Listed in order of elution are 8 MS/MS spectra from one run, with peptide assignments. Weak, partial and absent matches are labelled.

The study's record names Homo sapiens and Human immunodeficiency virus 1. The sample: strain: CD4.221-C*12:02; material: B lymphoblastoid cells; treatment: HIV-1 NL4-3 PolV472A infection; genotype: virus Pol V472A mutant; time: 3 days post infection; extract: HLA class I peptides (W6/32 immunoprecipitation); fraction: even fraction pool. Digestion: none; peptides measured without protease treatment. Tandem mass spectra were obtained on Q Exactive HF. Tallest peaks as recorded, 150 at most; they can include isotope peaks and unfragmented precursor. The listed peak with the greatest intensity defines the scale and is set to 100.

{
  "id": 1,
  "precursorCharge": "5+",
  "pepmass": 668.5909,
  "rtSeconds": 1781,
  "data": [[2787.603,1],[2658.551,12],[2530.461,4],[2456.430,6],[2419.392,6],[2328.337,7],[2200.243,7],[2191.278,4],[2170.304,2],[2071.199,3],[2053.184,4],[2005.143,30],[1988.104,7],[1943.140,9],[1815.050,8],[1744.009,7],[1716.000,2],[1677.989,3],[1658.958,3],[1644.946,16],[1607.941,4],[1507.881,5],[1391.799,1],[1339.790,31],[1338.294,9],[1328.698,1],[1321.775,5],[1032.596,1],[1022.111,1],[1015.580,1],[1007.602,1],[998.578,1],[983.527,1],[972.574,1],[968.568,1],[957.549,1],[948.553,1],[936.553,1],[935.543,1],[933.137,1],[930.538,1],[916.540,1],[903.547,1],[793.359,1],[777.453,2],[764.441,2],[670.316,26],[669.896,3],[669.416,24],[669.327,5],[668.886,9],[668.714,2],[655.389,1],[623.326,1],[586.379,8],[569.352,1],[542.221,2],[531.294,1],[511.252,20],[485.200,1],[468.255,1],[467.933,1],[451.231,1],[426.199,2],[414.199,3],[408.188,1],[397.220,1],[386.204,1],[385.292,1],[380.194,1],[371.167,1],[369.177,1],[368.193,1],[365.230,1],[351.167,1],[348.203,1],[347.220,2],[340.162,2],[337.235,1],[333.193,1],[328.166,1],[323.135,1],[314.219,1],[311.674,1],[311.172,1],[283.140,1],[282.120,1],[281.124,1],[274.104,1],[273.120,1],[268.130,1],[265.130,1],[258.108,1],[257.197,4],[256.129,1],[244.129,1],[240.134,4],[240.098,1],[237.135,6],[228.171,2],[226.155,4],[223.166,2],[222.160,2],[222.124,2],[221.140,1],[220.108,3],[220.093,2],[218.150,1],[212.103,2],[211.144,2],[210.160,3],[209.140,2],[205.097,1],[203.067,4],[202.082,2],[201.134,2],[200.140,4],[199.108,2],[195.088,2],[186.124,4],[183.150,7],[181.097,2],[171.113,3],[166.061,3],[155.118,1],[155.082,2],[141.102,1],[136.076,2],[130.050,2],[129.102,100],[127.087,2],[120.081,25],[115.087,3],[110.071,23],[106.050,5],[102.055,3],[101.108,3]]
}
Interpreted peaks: no assignments
Peptide candidates: not identified

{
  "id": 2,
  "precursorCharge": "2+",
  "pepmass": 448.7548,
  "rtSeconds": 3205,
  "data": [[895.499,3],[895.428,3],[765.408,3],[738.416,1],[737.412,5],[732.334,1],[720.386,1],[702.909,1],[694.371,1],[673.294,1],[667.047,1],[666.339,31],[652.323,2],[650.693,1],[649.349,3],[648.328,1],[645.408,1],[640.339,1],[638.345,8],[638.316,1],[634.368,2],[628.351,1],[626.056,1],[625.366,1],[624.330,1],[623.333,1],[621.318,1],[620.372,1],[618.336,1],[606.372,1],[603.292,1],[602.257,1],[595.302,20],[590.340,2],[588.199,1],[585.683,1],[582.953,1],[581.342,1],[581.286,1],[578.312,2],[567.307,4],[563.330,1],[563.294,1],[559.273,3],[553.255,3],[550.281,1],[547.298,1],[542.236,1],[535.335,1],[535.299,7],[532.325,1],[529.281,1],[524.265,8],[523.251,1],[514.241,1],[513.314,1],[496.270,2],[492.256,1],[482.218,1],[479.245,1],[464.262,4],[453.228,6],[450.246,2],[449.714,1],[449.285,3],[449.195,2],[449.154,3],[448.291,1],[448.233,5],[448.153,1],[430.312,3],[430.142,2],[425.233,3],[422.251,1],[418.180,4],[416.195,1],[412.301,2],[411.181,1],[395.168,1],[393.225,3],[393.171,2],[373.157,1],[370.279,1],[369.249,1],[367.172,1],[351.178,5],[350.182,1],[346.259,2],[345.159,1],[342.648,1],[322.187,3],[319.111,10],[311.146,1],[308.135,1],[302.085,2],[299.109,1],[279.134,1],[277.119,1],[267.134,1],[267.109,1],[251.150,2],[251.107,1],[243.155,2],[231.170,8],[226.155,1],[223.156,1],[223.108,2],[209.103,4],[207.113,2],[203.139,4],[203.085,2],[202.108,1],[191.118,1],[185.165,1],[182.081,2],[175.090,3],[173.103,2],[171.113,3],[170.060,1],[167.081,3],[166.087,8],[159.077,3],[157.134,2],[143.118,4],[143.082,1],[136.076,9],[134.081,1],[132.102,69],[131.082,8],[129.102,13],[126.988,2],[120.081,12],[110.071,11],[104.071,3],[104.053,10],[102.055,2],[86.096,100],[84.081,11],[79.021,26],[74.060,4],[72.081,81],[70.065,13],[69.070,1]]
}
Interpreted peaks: V immonium = 72.081 | L/I immonium = 86.096 | M immonium = 104.053 | H immonium = 110.071 | y1 = 132.102 | internal AA = 143.082 | internal AV-CO = 143.118 | internal AV = 171.113 | a2 = 175.090 | b2 = 203.085 | internal HA = 209.103 | internal IH-CO = 223.156 | y2 = 231.170 | internal IH = 251.150 | internal AIH = 322.187 | internal HAAA = 351.178 | internal AIHA = 393.225 | a4 = 425.233 | b4 = 453.228 | a5 = 496.270 | b5 = 524.265 | a6 = 567.307 | y6 = 581.342 | b6 = 595.302 | a7 = 638.345 | b7-H2O = 648.328 | b7 = 666.339 | a8 = 737.412 | a8 isotope = 738.416 | b8 = 765.408
Peptide candidates:
1. MAIHAAAVL (strong, 90%)

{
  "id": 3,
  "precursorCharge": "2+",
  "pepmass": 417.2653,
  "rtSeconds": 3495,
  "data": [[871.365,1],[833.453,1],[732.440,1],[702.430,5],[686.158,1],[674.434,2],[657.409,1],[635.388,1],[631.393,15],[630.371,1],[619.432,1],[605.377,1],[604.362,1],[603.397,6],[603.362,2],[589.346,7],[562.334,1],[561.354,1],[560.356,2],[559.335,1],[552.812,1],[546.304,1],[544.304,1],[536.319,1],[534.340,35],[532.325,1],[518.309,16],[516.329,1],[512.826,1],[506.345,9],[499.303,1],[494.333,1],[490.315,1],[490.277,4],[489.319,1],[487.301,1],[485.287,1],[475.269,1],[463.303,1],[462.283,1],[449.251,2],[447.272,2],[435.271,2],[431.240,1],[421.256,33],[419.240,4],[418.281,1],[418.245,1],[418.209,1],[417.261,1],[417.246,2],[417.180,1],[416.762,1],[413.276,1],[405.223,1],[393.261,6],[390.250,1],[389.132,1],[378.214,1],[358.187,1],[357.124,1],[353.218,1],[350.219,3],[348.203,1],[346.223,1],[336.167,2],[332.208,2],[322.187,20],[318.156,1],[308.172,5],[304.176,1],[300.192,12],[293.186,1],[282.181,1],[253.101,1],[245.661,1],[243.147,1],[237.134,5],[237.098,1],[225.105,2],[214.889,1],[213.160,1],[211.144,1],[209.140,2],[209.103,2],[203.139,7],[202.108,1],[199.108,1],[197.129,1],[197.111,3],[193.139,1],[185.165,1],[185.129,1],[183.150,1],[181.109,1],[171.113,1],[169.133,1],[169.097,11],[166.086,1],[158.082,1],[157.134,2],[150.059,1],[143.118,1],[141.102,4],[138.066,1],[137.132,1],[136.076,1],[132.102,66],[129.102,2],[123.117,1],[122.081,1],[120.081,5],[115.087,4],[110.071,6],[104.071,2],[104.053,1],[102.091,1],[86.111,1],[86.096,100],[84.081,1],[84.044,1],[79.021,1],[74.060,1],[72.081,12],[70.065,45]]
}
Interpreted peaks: P immonium = 70.065 | V immonium = 72.081 | L/I immonium = 86.096 | H immonium = 110.071 | y1 = 132.102 | internal PA-CO = 141.102 | a2 = 157.134 | internal PA = 169.097 | internal AH-CO = 181.109 | internal LP-CO = 183.150 | b2 = 185.129 | internal VL-CO = 185.165 | y2 = 203.139 | internal AH = 209.103 | internal HV-CO = 209.140 | internal LP = 211.144 | internal VL = 213.160 | internal HV = 237.134 | y3-H2O = 282.181 | y3 = 300.192 | b3-H2O = 304.176 | internal AHV = 308.172 | b3 = 322.187 | internal HVL = 350.219 | a4 = 393.261 | y4 = 413.276 | b4 = 421.256 | internal HVLP = 447.272 | a5 = 506.345 | b5-H2O = 516.329 | b5 = 534.340 | a6 = 603.397 | b6 = 631.393 | a7 = 674.434 | b7 = 702.430
Peptide candidates:
1. IAHVLPAL (strong, 85%)
2. something else (very weak, 15%)

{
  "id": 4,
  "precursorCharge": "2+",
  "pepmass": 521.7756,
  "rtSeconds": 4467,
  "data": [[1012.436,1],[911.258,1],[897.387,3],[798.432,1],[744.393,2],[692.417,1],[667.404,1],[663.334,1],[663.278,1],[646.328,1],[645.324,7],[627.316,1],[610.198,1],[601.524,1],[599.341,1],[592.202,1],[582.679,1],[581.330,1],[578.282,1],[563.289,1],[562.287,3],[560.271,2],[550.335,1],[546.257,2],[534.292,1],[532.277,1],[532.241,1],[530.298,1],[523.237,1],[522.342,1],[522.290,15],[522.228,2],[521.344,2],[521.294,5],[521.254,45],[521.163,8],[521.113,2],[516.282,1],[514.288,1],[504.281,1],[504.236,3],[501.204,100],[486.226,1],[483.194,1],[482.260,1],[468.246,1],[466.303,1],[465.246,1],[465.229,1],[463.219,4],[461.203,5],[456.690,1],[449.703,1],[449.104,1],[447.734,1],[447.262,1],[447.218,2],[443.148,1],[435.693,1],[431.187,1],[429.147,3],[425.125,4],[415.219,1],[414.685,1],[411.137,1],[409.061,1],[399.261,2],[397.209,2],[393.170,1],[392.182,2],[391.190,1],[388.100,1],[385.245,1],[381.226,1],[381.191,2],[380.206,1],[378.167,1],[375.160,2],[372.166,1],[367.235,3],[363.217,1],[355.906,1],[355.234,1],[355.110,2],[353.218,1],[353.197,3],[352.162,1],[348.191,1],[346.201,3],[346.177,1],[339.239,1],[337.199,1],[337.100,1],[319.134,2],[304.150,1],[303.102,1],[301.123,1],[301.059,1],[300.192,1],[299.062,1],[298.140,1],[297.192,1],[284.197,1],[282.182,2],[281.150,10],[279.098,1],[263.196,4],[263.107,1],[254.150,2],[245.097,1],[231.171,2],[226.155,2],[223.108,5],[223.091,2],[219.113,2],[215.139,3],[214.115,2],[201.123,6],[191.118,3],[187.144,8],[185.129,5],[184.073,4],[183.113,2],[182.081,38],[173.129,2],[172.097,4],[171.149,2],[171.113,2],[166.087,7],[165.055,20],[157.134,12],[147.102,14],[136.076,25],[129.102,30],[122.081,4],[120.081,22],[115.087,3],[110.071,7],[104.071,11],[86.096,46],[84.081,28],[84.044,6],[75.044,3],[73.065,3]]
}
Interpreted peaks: L/I immonium = 86.096 | Y immonium = 136.076 | a2 = 157.134 | y1 = 182.081 | b2 = 185.129 | y2 = 281.150 | internal VTV-H2O = 282.182 | internal VTV = 300.192 | b3 = 348.191 | internal YDV = 378.167 | internal IYD = 392.182 | internal VTVV = 399.261 | internal DVTV = 415.219 | b4 = 463.219 | a5 = 534.292 | b5 = 562.287 | b5 isotope = 563.289 | b6-H2O = 645.324 | b6-H2O isotope = 646.328 | b6 = 663.334 | b7-H2O = 744.393
Peptide candidates:
1. AIYDVTVVY (very strong, 98%)

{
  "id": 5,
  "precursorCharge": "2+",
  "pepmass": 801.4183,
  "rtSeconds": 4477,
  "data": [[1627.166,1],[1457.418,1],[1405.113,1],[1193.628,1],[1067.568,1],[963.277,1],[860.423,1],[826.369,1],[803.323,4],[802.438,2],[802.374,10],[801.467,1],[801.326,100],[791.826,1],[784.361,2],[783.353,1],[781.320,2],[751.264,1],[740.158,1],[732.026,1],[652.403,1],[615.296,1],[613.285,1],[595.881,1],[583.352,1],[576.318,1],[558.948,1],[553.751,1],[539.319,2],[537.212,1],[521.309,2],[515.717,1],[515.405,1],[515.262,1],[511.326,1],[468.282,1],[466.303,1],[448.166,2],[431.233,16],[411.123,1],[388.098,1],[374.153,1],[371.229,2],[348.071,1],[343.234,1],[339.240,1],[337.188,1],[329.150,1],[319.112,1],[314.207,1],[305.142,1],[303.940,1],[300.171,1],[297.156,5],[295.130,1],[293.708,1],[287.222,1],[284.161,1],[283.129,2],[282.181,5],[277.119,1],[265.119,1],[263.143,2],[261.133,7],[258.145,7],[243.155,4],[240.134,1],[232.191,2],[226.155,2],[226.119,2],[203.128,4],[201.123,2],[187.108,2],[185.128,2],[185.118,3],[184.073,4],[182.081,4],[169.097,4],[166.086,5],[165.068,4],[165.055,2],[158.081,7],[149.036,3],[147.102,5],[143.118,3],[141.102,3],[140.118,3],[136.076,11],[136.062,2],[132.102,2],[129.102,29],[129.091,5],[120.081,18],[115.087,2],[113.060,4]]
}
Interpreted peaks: no assignments
Peptide candidates: unknown

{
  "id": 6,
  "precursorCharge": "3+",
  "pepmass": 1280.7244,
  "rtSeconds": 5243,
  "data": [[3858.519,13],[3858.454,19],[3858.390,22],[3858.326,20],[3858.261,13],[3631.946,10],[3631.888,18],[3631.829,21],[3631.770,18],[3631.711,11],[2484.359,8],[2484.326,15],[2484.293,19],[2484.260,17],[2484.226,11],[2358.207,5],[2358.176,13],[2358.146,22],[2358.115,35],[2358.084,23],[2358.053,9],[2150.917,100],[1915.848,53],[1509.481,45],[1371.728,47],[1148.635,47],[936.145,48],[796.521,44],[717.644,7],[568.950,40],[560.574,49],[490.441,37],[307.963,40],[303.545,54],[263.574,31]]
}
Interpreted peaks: no assignments
Peptide candidates: unknown

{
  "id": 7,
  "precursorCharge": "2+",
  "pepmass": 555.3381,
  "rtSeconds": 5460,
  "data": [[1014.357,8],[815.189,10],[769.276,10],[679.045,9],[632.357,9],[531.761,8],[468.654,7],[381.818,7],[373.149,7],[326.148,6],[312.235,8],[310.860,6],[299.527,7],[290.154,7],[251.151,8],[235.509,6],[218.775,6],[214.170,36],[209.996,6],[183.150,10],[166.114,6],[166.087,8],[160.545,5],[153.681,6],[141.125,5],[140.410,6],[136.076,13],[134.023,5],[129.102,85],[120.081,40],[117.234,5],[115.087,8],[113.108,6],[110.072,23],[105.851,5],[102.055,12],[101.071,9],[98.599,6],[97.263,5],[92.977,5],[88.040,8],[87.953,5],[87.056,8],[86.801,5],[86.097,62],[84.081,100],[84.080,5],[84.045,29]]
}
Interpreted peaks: no assignments
Peptide candidates: none found

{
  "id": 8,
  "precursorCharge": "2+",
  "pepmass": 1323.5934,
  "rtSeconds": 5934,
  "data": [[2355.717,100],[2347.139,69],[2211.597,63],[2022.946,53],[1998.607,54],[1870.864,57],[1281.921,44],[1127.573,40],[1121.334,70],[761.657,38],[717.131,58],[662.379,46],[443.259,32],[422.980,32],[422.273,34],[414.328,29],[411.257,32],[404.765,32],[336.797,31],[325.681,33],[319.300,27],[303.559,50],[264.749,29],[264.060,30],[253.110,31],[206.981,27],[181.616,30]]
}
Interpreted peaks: no assignments
Peptide candidates: unknown